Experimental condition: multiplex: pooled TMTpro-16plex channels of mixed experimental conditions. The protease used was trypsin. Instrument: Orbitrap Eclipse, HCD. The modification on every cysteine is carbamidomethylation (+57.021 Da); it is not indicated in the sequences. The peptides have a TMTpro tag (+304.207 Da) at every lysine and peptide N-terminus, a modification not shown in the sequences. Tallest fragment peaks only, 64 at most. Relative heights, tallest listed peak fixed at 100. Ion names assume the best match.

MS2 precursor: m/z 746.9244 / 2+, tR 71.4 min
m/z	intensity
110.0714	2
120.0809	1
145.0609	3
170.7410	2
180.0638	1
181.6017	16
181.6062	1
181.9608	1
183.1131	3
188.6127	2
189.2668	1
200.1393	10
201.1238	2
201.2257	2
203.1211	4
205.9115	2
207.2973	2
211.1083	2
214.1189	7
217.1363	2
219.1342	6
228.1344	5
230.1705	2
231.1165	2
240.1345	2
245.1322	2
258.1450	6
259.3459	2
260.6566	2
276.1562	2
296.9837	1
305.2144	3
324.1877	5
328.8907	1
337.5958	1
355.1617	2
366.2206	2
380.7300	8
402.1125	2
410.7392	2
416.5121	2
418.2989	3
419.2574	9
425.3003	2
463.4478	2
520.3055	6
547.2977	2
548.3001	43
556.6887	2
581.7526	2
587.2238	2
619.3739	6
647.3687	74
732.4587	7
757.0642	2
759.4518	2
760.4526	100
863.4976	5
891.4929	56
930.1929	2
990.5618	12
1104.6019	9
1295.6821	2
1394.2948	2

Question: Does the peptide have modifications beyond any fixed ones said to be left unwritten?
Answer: No, there is none to report.

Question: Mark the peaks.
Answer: y(2) = 219.1342, y(3) = 276.1562, b(1) = 419.2574, b(2) = 548.3001, b(3) = 647.3687, b(4) = 760.4526, b(5) = 891.4929, b(6) = 990.5618, b(7) = 1104.6019, y(2)-H2O = 201.1238, y(3)-H2O = 258.1450, a(2) = 520.3055, a(3) = 619.3739, a(4) = 732.4587, a(5) = 863.4976, internal GS = 145.0609, internal NI-CO = 200.1393, internal MV-CO = 203.1211, internal VN = 214.1189, internal LM-CO = 217.1363, internal NI = 228.1344, internal MV = 231.1165, internal LM = 245.1322, intact tag = 305.2144

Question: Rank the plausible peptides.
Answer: NEVLMVNIGSL
Probability correct: 99%

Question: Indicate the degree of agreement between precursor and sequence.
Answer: Since the calculated m/z is 746.9219, the error works out to +3.4 ppm.

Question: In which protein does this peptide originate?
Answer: Eukaryotic translation initiation factor 2 subunit 3, X-linked (Eif2s3x, Q9Z0N1), residues 401 to 411 (other genes whose proteins hold it: 1).